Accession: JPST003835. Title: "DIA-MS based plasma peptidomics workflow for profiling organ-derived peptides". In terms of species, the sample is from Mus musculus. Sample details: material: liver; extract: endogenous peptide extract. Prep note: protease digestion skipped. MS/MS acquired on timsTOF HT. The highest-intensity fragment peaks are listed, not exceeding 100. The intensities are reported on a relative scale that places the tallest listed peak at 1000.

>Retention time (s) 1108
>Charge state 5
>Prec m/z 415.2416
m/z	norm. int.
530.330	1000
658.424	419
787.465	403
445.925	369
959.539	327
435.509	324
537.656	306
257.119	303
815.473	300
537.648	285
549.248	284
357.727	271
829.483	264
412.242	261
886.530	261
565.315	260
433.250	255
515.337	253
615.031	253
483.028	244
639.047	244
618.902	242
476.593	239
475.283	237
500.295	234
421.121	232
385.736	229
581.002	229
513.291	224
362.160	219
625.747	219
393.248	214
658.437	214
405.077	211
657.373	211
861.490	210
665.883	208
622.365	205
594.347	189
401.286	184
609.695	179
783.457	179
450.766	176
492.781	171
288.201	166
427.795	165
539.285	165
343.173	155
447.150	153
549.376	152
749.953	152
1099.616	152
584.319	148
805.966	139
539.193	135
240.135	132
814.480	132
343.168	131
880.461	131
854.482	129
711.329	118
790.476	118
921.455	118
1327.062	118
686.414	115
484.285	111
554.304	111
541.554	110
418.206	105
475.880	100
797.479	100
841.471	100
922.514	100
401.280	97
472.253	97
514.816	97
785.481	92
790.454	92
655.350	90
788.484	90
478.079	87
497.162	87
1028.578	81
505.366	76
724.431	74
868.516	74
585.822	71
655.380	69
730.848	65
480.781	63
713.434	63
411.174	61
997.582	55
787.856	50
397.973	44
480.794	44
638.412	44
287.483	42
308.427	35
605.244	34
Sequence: SAASKEKKLDQVEKELLR (0.99)
PTMs: none | Chemical formula: C89H158N26O30 | Monoisotopic mass: 2071.1637 Da | Error: +3.8 ppm | Share of listed intensity explained: 23% | Bonds covered: 10 of 17 | Protein match: ATP synthase peripheral stalk subunit OSCP, mitochondrial (Atp5po, Q9DB20) | Taxon: Mus musculus | Order taken from the database: S1-A3, S4-K5, K7-L9, D10-Q11, L17-R18
Identified fragments: y2 at 288.201, b7-NH3²⁺ at 343.173, y3 at 401.286, b13³⁺ at 472.253, y12³⁺ at 500.295, y4 at 530.330, y9²⁺ at 565.315, y15³⁺ at 615.031, y5 at 658.424, y12²⁺ at 749.953, y6 at 787.465, y13-NH3²⁺ at 805.966, y13²⁺ at 814.480, y7-H2O at 868.516, y7 at 886.530, y8-NH3 at 997.582